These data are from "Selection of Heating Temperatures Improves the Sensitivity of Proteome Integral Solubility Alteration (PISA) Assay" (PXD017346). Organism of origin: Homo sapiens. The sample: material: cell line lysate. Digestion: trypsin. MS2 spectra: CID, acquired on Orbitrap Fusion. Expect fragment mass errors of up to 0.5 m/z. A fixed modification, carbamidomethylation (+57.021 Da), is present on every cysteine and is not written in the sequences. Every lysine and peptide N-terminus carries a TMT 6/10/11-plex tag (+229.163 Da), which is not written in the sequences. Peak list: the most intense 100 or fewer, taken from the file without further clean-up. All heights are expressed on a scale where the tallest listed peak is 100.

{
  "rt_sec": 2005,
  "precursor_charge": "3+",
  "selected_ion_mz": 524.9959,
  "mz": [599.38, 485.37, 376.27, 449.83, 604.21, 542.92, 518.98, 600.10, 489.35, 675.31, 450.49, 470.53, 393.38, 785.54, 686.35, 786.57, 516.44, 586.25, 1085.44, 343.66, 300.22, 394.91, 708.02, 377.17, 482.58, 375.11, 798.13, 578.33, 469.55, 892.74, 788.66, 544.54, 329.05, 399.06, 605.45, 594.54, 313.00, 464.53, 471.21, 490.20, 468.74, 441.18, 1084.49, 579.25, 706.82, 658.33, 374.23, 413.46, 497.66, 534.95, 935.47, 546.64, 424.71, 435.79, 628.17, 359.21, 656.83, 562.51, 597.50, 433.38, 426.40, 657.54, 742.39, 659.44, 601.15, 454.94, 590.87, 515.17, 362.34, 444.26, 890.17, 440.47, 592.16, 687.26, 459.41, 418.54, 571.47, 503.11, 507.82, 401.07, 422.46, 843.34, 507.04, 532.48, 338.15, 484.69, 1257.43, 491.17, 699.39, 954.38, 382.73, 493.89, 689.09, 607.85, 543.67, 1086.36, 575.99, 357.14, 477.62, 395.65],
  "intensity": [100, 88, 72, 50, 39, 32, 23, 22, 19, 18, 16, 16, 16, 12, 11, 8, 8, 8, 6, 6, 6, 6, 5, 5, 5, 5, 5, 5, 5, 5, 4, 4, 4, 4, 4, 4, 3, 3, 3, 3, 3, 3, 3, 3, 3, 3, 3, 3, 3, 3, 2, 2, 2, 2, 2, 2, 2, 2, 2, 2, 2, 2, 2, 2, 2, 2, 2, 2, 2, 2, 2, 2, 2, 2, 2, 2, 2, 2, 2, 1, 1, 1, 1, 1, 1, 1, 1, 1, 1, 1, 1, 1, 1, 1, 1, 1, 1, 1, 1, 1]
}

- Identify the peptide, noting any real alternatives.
  NSGVVVLADLK
Confidence in the match: near certain

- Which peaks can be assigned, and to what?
  b5++ 343.66
y1-NH3 359.21
y1 376.27
y1 isotope 377.17
b6++ 393.38
y5++ 394.91
b7++ 449.83
b8++ 485.37
y2 489.35
y2 isotope 490.20
p-H2O+++ 518.98
b9++ 542.92
b10++ 599.38
y3 604.21
y4 675.31
b5 686.35
b5 isotope 687.26
b6 785.54
b6 isotope 786.57
b9 1084.49

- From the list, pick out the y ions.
  y1, y2, y3, y4 and y5.

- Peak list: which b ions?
  b5, b6, b7, b8, b9 and b10.

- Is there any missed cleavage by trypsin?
  None present.